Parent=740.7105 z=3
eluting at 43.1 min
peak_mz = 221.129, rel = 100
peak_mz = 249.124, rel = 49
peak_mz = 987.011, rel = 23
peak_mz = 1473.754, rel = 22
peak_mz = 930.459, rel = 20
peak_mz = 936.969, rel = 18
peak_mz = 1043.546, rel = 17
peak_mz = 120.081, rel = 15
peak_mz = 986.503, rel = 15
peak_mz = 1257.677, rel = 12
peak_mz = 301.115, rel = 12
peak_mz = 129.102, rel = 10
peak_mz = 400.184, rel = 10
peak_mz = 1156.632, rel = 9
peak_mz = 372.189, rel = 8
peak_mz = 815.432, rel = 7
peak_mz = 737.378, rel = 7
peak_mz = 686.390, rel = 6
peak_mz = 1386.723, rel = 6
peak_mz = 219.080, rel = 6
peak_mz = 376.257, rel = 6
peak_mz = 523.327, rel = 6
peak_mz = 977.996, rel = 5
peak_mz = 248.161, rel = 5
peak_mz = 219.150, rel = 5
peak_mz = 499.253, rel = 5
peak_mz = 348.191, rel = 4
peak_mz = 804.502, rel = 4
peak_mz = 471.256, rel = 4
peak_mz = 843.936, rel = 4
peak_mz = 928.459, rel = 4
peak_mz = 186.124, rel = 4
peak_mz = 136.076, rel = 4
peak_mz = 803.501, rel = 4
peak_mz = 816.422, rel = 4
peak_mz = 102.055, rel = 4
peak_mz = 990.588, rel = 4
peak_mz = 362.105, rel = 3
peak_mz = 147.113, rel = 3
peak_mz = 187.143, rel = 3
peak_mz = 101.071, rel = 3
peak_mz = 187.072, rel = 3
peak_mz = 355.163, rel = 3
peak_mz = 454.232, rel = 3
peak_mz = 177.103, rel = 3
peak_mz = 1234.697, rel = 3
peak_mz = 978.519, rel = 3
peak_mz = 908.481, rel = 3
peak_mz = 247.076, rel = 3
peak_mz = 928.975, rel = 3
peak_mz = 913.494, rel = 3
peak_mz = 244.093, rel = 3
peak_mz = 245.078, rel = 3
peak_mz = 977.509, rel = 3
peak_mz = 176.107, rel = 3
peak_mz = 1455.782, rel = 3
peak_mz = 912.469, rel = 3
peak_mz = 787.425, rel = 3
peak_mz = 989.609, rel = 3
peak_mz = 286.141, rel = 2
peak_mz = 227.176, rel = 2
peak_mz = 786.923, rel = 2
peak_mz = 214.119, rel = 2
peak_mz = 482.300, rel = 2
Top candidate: TFVGENVSETLIDEYFKTK - confident, 99%
Chemical formula: C101H154N22O34
Monoisotopic mass: 2219.0998 Da
Mass error: +4.5 ppm
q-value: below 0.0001
Organism: Methanococcus maripaludis
Neutral mass: 2219.110 Da
Residues whose order the peaks leave open: T1-F2, G4-E5, N6-V7
Annotation: 221.129: a2+, 249.124: b2+, 987.011: y17++ 13C, 1473.754: y12+, 930.459: y7+, 936.969: y16++, 1043.546: y8+, 120.081: immonium F, 986.503: y17++, 1257.677: y10+, 301.115: int. GEN, 129.102: y1-H2O+, 400.184: int. VGEN, 1156.632: y9+, 815.432: y6+, 737.378: y12++, 686.390: y5+, 1386.723: y11+, 376.257: y3+, 523.327: y4+, 977.996: y17-NH3++, 248.161: y2+, 348.191: b3+, 843.936: y14++, 928.459: y16-NH3++, 186.124: int. NV-CO, 136.076: immonium Y, 102.055: immonium E, 147.113: y1+, 187.072: int. GE, 244.093: int. EN, 245.078: int. DE, 286.141: int. VGE, 227.176: int. LI, 214.119: int. NV

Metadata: The study covers Nitratidesulfovibrio vulgaris str. Hildenborough and Methanococcus maripaludis S2. Sample conditions: treatment: monoculture; material: whole cells; medium: CCMA medium, anaerobic, 37 °C; time: stationary phase. Cleaved with trypsin. Fragmentation by HCD; spectra measured on Orbitrap Exploris 480.